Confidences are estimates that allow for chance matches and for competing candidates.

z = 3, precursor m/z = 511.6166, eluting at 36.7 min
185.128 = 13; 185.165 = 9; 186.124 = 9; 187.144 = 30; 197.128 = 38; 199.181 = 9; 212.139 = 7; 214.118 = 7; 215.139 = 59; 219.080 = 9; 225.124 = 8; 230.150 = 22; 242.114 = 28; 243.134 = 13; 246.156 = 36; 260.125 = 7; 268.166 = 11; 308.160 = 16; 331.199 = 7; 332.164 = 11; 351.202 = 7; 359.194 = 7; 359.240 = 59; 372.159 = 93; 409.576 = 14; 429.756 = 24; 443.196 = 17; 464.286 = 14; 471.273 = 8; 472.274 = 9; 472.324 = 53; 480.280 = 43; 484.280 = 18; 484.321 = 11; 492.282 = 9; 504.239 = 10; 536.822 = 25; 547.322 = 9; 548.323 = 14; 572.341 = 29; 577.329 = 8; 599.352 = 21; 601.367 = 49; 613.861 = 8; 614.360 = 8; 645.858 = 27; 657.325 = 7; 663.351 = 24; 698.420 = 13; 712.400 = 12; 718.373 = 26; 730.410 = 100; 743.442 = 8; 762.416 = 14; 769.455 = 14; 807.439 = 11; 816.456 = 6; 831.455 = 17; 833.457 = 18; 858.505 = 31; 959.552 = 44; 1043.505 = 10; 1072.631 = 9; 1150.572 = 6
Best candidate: ELM(ox)ALTKEEIIAR (very strong, 99%)
PTMs: oxidation on M3
Share of listed intensity explained: 64%
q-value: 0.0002
Protein: Phytoene desaturase (CT0807, Q8KE83)
Organism: Chlorobaculum tepidum
Neutral mass: 1531.828 Da
Peak annotations: internal-AL = 185.128, internal-TK-H2O = 212.139, a2 = 215.139, internal-M(ox)A = 219.080, b2-H2O = 225.124, internal-TK = 230.150, b2 = 243.134, y2 = 246.156, internal-LM(ox)A = 332.164, y3 = 359.240, b3-H2O = 372.159, y7^2 = 429.756, b4-H2O = 443.196, y8-H2O^2 = 471.273, internal-LTKE = 472.274, y4 = 472.324, y8^2 = 480.280, y9^2 = 536.822, y10^2 = 572.341, y5 = 601.367, y11-CH4SO^2 = 613.861, y11-CH4SO^2+i = 614.360, y11^2 = 645.858, b6-H2O = 657.325, y6-H2O = 712.400, y6 = 730.410, y7 = 858.505, y8 = 959.552, b9-H2O = 1043.505, y9 = 1072.631
Probably co-isolated: STAVDLLM(ox)R (2+, m/z 511.27): b3 = 260.125, b4 = 359.194, y4 = 548.323, y5 = 663.351, y6 = 762.416, y7 = 833.457

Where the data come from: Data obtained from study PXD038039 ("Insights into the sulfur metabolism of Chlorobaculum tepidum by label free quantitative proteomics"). Sampled organism(s): Chlorobaculum tepidum TLS. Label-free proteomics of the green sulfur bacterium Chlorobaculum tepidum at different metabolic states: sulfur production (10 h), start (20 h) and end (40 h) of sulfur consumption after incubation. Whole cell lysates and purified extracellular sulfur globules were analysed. Experimental condition: material: extracellular sulfur globules; time: 20 hours post incubation. Digested with trypsin. Dissociation method: HCD.